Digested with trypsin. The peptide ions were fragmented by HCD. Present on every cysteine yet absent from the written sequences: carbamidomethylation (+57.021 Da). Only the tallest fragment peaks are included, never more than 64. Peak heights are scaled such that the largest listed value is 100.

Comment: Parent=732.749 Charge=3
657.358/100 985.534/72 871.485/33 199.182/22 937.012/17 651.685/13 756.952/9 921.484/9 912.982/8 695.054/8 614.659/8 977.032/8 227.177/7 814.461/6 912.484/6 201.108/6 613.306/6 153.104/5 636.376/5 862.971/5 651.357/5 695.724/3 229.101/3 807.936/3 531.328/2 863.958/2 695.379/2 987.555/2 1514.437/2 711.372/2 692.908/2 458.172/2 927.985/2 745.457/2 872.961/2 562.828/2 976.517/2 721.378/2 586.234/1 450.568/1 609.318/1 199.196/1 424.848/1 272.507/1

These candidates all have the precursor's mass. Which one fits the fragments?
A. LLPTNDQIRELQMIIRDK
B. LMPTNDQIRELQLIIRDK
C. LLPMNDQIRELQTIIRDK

LLPMNDQIRELQTIIRDK, option C. Ion matches (b and y): 4 for A, 1 for B and 9 for C.

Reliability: 99%
Matched peaks: 199.182 (a2), 201.108 (y3-NH3++), 227.177 (b2), 229.101 (internal PM), 458.172 (internal PMND), 531.328 (y4), 586.234 (internal PMNDQ), 636.376 (y10++), 657.358 (y16+++), 695.054 (y17+++), 745.457 (y6), 756.952 (y12++), 814.461 (y13++), 862.971 (y14-NH3++), 871.485 (y14++), 937.012 (y15++), 976.517 (y16-H2O++), 977.032 (y16-NH3++), 985.534 (y16++)